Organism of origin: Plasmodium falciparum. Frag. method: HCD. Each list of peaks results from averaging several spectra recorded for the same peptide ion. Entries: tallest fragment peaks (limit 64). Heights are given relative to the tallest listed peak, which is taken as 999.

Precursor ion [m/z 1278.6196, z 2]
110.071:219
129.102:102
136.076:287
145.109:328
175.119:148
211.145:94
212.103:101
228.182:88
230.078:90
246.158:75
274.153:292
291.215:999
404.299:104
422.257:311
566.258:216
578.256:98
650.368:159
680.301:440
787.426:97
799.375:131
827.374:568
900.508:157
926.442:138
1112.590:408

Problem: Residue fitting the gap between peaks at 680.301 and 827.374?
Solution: The two peaks differ by 147.073; this matches phenylalanine (F), residue mass 147.068.

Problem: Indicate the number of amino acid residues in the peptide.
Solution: A total of 18 residues.

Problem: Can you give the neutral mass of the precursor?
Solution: 2555.225 Da, the result of (m/z minus 1.00728) times 2.

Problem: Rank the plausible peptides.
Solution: [iTRAQ4plex]-EYENFVENFQPDLHDIMK[iTRAQ4plex] (confidence 0.99)

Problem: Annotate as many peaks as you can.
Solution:
291.22  y1
827.37  b5
680.30  b4
1112.59  y8
145.11  intact tag
422.26  y2
274.15  b1
136.08  immonium Y
110.07  immonium H
566.26  b3
650.37  y4
900.51  y6
926.44  b6
799.38  a5
578.26  internal PDLHD
787.43  y5
246.16  a1

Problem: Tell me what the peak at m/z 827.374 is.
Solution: m/z 827.374 corresponds to b5, i.e. the first 5 residues (EYENF), charge 1+.